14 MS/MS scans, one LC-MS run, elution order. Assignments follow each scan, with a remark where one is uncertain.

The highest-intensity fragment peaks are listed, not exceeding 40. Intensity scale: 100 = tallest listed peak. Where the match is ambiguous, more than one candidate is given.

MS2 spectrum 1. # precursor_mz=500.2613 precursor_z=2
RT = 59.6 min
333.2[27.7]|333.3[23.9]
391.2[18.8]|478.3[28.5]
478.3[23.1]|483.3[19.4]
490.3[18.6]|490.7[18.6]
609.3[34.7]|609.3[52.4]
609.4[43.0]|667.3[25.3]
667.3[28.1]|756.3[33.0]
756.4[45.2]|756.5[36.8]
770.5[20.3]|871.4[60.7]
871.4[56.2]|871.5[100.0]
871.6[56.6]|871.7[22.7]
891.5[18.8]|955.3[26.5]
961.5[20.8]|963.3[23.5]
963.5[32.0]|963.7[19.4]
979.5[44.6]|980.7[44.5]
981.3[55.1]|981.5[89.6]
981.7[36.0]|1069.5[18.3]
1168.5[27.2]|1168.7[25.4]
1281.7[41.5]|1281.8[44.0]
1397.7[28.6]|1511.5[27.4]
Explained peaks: 333.2 (y3), 391.2 (b4), 478.3 (y4-H2O), 609.3 (y5), 667.3 (b6), 756.4 (y6), 871.5 (y7)
Rank 1: GADFIYSVK
Estimated probability: 80%
Other candidates: -

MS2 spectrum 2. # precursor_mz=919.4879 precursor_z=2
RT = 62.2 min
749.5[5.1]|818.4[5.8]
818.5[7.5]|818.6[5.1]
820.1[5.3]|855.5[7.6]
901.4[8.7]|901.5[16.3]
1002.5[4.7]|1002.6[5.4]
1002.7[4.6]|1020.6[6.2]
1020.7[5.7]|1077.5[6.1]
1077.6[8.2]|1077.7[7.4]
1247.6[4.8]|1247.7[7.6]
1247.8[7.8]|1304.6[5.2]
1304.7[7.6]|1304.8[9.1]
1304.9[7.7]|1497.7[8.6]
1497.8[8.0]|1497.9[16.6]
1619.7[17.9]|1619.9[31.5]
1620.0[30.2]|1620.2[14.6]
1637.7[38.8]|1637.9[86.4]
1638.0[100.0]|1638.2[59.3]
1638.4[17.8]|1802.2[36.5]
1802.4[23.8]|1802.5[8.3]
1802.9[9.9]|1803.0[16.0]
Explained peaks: 749.5 (y6), 818.5 (b8), 901.4 (b9-H2O or y8-H2O), 1002.6 (y9-H2O), 1020.6 (y9), 1077.6 (y10), 1304.8 (y12), 1497.9 (b14), 1638.0 (y15)
Rank 1: SLPHVNIGTIGH(cam)VDHGK
Estimated probability: 25%
Other candidates: SLPHVNIGTIGHVD(cam)HGK (confidence 5%)
Too few site-determining ions to place the modification firmly.

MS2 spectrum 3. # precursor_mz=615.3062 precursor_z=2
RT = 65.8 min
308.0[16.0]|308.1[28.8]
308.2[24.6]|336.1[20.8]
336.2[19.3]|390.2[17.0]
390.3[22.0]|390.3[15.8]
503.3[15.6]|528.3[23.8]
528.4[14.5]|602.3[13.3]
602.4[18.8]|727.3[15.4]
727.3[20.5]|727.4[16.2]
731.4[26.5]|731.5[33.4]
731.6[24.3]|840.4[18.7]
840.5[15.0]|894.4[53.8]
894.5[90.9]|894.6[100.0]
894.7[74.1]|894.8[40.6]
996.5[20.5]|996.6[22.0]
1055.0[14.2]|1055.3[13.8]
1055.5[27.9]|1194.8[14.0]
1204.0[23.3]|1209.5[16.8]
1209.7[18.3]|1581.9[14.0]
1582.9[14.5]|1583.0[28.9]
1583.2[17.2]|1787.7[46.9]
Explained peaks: 308.1 (a2), 336.1 (b2), 390.3 (y4), 503.3 (y5), 602.4 (y6), 727.3 (b5), 731.5 (y7), 840.4 (b6), 894.6 (y8), 996.6 (b8), 1055.5 (a9)
Rank 1: (cam)-DYYEVLGVSK
Estimated probability: 40%
Other candidates: D(cam)YYEVLGVSK (confidence 25%)
Too few site-determining ions to place the modification firmly.

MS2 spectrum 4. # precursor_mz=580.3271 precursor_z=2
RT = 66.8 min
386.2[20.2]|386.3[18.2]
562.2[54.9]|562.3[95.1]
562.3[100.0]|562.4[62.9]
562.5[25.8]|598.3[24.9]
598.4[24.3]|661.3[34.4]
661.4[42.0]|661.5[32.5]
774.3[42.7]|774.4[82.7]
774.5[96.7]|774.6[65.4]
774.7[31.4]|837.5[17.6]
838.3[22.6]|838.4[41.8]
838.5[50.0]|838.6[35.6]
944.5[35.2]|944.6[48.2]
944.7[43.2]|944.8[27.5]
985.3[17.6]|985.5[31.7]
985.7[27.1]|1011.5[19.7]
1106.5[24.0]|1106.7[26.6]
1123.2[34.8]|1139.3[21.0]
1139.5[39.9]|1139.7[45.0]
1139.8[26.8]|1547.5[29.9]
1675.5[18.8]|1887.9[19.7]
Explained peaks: 386.2 (b4), 562.3 (y6), 598.3 (b6), 661.4 (y7), 774.5 (y8), 944.6 (y10), 985.7 (a11)
Rank 1: SQGILVPGGFGK
Estimated probability: 85%
Other candidates: -
Mods: none
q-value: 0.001
Cleavage: one end was not made by the enzyme
Order taken from the database: S1-Q2, G3-I4, P7-K12

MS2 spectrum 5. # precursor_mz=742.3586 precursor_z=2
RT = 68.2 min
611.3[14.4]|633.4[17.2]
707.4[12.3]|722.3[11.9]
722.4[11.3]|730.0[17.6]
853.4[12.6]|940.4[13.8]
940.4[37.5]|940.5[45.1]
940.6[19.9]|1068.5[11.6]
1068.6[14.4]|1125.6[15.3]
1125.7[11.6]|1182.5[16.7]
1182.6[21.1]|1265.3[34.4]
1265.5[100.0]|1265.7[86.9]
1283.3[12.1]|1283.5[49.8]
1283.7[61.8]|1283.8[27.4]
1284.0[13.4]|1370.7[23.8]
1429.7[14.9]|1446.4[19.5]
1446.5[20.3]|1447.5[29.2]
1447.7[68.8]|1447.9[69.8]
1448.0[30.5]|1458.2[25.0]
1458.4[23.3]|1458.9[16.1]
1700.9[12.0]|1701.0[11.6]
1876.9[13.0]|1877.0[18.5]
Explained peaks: 611.3 (y5), 633.4 (y13-H2O 2+), 722.3 (y6-H2O), 853.4 (y7), 940.5 (y8), 1068.6 (y10), 1125.6 (y11), 1182.6 (y12), 1283.7 (y13), 1370.7 (y14)
Rank 1: ISTGGGASLEFMEGK
Estimated probability: 99%
Other candidates: -
Mods: none
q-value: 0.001
Cleavage: one end was not made by the enzyme
Order taken from the database: G6-A7, L9-E10, F11-K15

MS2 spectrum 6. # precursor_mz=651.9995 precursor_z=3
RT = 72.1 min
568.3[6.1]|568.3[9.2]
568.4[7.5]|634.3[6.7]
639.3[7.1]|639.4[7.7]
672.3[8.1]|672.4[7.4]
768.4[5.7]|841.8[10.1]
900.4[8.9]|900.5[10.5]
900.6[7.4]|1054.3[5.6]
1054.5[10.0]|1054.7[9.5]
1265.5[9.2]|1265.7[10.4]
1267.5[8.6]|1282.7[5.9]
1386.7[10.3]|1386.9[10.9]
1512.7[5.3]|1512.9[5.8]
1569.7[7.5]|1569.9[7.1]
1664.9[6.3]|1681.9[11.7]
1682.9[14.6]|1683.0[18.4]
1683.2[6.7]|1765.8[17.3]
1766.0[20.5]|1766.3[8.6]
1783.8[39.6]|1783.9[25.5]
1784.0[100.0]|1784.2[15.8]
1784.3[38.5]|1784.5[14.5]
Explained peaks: no ion series assigned
Rank 1: unassigned

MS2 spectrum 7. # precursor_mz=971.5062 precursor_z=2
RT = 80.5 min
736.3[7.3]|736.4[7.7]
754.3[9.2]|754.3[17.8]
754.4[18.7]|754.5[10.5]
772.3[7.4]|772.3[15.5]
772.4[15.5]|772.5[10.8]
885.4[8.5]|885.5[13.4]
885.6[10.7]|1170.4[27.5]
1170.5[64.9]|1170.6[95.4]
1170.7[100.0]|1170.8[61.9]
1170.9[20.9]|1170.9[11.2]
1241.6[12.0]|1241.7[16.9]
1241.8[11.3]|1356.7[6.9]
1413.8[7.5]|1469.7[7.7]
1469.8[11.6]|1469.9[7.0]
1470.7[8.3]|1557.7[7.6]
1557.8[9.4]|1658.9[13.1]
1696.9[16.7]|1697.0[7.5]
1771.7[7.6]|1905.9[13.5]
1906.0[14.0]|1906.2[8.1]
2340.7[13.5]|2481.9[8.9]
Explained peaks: 736.3 (y16 2+), 754.4 (b9-H2O), 772.4 (b9), 885.5 (y9), 1170.7 (y12), 1241.7 (y13), 1413.8 (y15), 1469.8 (b16), 1557.8 (y17), 1658.9 (y18), 1696.9 (b19)
Rank 1: GILTSGGDAPGMNNAIAGVVK
Estimated probability: 99%
Other candidates: -
Mods: none
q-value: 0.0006
Cleavage: one end was not made by the enzyme
Order taken from the database: G1-L3, G7-D8, P10-M12, N13-I16, A17-V19, V20-K21

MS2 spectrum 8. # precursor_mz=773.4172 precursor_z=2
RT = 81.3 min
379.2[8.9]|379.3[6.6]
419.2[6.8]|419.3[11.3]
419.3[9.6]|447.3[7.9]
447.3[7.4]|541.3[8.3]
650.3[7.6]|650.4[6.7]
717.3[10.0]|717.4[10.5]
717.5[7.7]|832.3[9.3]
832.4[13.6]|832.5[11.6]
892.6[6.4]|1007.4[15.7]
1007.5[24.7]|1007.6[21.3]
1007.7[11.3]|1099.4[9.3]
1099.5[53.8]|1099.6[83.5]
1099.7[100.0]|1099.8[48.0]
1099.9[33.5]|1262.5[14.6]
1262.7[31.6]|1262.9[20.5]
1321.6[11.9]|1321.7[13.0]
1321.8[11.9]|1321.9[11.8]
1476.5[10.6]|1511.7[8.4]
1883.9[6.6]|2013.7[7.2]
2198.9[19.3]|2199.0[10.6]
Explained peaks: 419.3 (a4), 447.3 (b4), 541.3 (y11-H2O 2+), 717.4 (y7), 832.4 (y8), 1099.7 (y11), 1262.7 (y12)
Rank 1: LGIYPAVDPLASSSR
Estimated probability: 80%
Other candidates: -

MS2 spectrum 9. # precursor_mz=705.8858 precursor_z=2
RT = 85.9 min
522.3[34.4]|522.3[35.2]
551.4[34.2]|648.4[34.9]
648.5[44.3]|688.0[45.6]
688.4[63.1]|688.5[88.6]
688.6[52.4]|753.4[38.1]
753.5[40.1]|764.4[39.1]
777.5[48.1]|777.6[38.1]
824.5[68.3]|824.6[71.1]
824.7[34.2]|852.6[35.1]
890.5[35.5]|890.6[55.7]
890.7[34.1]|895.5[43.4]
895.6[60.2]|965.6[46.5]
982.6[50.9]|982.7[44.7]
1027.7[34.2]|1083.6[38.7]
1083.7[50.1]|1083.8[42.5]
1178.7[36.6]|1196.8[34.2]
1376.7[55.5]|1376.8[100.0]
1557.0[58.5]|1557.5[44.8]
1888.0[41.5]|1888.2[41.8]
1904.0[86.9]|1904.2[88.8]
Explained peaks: 551.4 (y4), 753.5 (y6), 824.6 (y7), 895.6 (y8), 982.6 (y9), 1083.7 (y10), 1196.8 (y11)
Rank 1: ITITSAATTAFWK
Estimated probability: 90%
Other candidates: -
Mods: none
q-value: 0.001
Cleavage: one end was not made by the enzyme
Order taken from the database: I1-T2, A10-K13

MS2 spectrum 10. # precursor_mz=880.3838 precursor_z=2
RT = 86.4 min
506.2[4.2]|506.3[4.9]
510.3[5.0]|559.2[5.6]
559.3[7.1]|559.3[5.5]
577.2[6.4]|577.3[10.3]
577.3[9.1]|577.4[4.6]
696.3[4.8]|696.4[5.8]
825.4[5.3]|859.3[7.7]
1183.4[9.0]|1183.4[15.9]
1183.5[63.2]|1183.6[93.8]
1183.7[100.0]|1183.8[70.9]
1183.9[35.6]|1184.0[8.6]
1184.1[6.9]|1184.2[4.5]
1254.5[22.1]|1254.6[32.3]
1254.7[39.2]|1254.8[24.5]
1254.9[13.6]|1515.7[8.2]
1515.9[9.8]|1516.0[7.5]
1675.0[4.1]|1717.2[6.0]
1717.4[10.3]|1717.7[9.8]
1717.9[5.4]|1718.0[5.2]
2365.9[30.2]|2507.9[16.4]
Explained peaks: 506.3 (b5), 510.3 (y4), 559.3 (b6-H2O), 577.3 (b6), 696.4 (y5), 825.4 (y6), 1183.7 (y9), 1254.7 (y10), 1515.9 (y13)
Rank 1: DEGGFAPNFEWAYEK
Estimated probability: 90%
Other candidates: -
Mods: none
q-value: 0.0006
Cleavage: one end was not made by the enzyme
Order taken from the database: D1-E2, G3-F5, P7-F9, A12-K15

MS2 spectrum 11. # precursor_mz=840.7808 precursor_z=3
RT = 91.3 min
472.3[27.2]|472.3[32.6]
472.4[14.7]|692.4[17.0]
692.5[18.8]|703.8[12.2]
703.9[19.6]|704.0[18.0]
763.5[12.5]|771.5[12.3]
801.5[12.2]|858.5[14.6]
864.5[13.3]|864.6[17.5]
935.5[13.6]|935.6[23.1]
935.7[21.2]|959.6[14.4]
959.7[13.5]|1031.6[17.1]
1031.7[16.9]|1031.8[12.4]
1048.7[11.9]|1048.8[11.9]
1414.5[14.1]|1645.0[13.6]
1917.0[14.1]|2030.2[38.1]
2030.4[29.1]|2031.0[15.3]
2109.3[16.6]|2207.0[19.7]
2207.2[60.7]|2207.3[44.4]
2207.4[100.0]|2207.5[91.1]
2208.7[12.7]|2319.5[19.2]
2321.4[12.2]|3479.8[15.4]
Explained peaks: 472.3 (y4), 771.5 (b7), 801.5 (y7), 858.5 (y8), 959.6 (y9), 1031.6 (b9), 1917.0 (b18-H2O), 2030.2 (b19-H2O)
Rank 1: IIQSTDLFINQSSLTGESIPVEK with an M+1 precursor
Estimated probability: 90%
Other candidates: -
Mods: none
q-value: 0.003
Order taken from the database: I1-L7, F8-I9, N10-L14, E17-I19, P20-K23

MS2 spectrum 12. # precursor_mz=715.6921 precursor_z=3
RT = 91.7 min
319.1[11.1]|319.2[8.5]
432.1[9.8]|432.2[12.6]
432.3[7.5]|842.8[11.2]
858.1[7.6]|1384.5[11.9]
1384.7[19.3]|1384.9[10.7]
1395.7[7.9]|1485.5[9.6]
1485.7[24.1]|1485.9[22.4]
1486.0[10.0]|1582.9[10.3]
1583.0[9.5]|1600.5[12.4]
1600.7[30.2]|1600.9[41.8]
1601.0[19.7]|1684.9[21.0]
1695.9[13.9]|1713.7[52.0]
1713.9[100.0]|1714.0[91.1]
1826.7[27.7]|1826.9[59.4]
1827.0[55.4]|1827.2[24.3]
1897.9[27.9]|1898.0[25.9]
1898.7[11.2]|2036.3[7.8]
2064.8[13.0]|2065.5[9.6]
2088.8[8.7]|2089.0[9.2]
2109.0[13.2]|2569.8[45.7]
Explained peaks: no ion series assigned
Rank 1: no reliable match

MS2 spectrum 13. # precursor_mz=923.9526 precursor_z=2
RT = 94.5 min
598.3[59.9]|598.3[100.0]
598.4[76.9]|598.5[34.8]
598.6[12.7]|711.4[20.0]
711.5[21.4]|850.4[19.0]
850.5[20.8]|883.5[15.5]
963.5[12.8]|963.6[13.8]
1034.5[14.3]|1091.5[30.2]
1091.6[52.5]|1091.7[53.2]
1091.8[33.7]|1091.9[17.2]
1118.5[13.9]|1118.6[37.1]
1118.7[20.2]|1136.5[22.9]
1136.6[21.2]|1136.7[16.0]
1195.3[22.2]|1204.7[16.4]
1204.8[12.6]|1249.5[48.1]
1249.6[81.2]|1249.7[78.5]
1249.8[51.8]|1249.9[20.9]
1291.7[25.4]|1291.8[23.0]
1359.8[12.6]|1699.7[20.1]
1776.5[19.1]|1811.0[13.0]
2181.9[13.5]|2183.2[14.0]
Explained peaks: 598.3 (y5), 711.5 (y6), 1118.6 (y9), 1136.5 (b10), 1249.6 (b11), 1359.8 (y12)
Rank 1: NELMAAVDEYIPTPQR
Estimated probability: 55%
Other candidates: -

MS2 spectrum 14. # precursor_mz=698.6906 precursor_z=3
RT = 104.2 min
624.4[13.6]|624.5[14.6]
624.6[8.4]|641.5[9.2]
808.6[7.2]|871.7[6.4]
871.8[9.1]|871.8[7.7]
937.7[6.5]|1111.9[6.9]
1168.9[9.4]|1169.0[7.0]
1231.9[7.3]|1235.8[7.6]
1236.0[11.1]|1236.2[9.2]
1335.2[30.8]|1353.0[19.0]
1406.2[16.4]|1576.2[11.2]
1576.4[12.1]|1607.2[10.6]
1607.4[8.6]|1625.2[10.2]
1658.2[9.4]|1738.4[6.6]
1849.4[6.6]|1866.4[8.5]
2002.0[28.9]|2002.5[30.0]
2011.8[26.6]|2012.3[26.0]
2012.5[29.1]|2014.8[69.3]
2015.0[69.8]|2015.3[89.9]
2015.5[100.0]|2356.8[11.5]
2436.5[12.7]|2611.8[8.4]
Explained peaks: 624.5 (y5), 808.6 (y7), 937.7 (y8), 1625.2 (y15), 1866.4 (y17)
Rank 1: LN(deam)QIGTLSETVEAITM(ox)TQK
Estimated probability: 15%
Other candidates: LNQ(deam)IGTLSETVEAITM(ox)TQK (confidence 10%)
Too few site-determining ions to place the modification firmly.

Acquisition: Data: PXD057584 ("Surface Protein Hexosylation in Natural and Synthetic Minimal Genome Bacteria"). Species in the dataset: Mycoplasmoides genitalium G37 and Mycoplasma mycoides subsp. capri str. GM12. The study tests whether the surface protein hexosylation system, which uses hexoses cleaved from exogenous oligosaccharides, is conserved in minimal-genome mycoplasmas, including the synthetic minimal bacterium JCVI-Syn3A. Membrane-enriched proteins were digested and analysed by LC-MS/MS to find hexosylated peptides and sites. Sample conditions: strain: JCVI-Syn3A; material: membrane-enriched cell fraction; genotype: synthetic minimal genome; medium: SP4 medium with 3 mg/mL maltose; time: stationary phase; extract: trypsin/Lys-C digest, C18 cleanup. Peptides were produced with trypsin as the protease. Measurements were performed with LTQ Orbitrap Velos Pro as the instrument. Fragments were measured at unit resolution, so match them within 0.5 m/z.